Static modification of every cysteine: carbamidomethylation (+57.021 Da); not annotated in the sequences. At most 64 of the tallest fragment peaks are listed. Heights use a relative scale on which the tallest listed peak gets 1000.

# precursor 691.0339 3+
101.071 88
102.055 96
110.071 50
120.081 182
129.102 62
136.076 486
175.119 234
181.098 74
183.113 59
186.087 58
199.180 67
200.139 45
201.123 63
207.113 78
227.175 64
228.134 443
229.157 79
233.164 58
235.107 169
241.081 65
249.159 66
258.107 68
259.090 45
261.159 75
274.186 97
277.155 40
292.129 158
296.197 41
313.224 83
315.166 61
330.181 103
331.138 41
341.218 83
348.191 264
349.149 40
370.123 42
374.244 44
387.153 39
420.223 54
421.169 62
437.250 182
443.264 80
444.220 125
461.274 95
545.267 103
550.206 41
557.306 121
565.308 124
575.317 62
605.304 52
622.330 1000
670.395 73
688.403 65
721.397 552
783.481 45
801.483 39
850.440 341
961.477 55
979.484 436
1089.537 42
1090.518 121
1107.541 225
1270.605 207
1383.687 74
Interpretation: GGLLSFLLYQEEVGQYVR 0.99
Modified residues: none; Formula: C96H147N23O28; Precursor mass error: +0.6 ppm; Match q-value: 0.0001; Residues the ladder does not order: G1-L3, S5-F6
Identified fragments:
* 101.071 = Q immonium
* 102.055 = E immonium
* 120.081 = F immonium
* 136.076 = Y immonium
* 175.119 = y1
* 183.113 = internal LS-H2O
* 186.087 = internal GQ
* 199.180 = internal LL-CO
* 200.139 = a3
* 201.123 = internal LS
* 207.113 = internal SF-CO
* 227.175 = internal LL
* 228.134 = b3
* 233.164 = internal FL-CO
* 235.107 = internal SF
* 241.081 = internal EE-H2O
* 249.159 = internal LY-CO
* 258.107 = internal QE
* 259.090 = internal EE
* 261.159 = internal FL
* 274.186 = y2
* 277.155 = internal LY
* 292.129 = internal YQ
* 313.224 = a4
* 330.181 = internal LSF-H2O
* 341.218 = b4
* 348.191 = internal LSF
* 349.149 = internal GQY
* 374.244 = internal FLL
* 387.153 = internal QEE
* 420.223 = y3-NH3
* 421.169 = internal YQE
* 437.250 = y3
* 461.274 = internal LLSF
* 545.267 = y9-H2O^2
* 557.306 = b6-H2O
* 565.308 = y4
* 575.317 = b6
* 605.304 = y5-NH3
* 622.330 = y5
* 670.395 = b7-H2O
* 688.403 = b7
* 721.397 = y6
* 783.481 = b8-H2O
* 801.483 = b8
* 850.440 = y7
* 961.477 = y8-H2O
* 979.484 = y8
* 1089.537 = y9-H2O
* 1090.518 = y9-NH3
* 1107.541 = y9
* 1270.605 = y10
* 1383.687 = y11

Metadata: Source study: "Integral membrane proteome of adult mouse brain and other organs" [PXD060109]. Sample organism: Mus musculus. The sample: genotype: wild type; material: intestine; extract: integral membrane fraction (carbonate-extracted); time: adult. The sample was digested using trypsin.